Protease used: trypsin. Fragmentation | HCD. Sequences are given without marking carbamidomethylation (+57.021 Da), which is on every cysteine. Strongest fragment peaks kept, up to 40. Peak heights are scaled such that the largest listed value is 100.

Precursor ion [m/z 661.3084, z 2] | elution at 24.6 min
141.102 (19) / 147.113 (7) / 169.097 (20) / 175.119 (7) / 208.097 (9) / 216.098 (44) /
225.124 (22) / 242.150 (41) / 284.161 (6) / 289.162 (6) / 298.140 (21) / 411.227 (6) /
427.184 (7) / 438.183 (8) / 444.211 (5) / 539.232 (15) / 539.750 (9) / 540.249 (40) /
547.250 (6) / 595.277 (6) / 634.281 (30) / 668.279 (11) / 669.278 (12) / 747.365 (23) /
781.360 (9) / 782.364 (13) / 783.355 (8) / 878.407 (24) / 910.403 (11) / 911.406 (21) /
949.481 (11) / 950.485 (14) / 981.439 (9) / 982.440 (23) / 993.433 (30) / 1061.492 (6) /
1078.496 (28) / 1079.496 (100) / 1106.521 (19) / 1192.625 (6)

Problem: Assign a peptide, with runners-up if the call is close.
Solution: TNLDMLSEENR (near certain)

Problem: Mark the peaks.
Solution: 175.119 y1 +R, 289.162 y2 +N, 547.250 y4 +EE, 634.281 y5 +S, 747.365 y6 +L, 878.407 y7 +M, 993.433 y8 +D, 1106.521 y9 +L, 216.098 b2 +TN, 444.211 b4 +LD, 427.184 b4-NH3
Likely co-fragmented peptide: LQPAEIETCMK/2 at m/z 660.32, with 147.113 y1, 242.150 b2, 438.183 y3, 539.232 y4, 668.279 y5, 781.360 y6, 910.403 y7, 981.439 y8, 1078.496 y9